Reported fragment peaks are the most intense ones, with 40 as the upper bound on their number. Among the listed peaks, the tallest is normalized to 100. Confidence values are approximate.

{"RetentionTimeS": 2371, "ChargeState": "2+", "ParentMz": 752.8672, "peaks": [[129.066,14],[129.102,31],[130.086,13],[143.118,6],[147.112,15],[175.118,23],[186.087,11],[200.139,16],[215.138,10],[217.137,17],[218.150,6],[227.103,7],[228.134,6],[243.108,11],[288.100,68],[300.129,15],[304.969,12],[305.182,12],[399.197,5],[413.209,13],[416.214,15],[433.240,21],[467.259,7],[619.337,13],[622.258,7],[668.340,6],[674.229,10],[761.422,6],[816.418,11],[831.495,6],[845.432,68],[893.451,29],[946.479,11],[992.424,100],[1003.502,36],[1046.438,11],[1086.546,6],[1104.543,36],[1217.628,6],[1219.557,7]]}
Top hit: QGGASTGPRSC[Carbamidomethyl]LWK (strong, 90%)
Mods: carbamidomethylation on C11; Chemical formula: C63H101N21O20S; Monoisotopic mass: 1503.7252 Da; Mass error: -3.6 ppm; Share of listed intensity explained: 23%; Organism: Mus musculus; Neutral mass: 1503.720 Da
Fragment ions:
y1 147.112
y7 946.479
y8 1003.502
y9 1104.543
b2 186.087
b3 243.108
y1-H2O 129.102
y1-NH3 130.086
y9-H2O 1086.546

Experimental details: Material from Mus musculus was analysed. Sample details: material: male germ cells; fraction: fraction 2. Protease for the digest: trypsin. Mass spectrometer Q Exactive HF, fragmentation HCD.